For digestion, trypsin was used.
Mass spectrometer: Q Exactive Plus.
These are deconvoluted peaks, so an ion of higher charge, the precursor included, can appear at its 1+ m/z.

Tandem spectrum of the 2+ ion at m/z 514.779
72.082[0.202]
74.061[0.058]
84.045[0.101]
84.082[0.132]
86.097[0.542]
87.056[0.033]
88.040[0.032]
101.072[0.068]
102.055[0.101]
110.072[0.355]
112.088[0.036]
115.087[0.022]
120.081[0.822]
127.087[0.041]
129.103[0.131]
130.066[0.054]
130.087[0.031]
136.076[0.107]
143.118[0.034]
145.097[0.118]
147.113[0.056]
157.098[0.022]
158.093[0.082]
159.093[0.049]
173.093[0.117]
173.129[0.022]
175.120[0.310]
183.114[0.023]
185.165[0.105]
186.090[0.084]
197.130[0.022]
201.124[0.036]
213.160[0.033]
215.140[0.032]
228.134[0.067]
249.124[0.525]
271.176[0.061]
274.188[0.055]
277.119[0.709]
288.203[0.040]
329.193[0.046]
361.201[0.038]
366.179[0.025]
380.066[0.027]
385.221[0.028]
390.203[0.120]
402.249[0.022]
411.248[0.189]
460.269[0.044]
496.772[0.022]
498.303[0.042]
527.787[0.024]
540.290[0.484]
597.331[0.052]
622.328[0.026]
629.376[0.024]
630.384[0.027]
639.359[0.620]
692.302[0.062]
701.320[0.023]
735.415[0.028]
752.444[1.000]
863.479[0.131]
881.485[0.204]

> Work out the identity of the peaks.
752.44 = y6, 120.08 = immonium F, 277.12 = b2, 639.36 = y5, 86.10 = immonium L/I, 249.12 = a2, 540.29 = y4, 110.07 = immonium H, 175.12 = y1, 881.49 = y7, 72.08 = immonium V, 411.25 = y3, 863.48 = y7-H2O, 390.20 = b3, 185.17 = LV-CO internal, 102.06 = immonium E, 84.05 = immonium E-H2O, 158.09 = y1-NH3, 274.19 = y2, 112.09 = immonium R-NH3, 213.16 = LV internal, 735.42 = y6-NH3, 622.33 = y5-NH3, 366.18 = VEH internal

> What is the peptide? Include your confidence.
FELVEHVR
Confidence: confident, 99%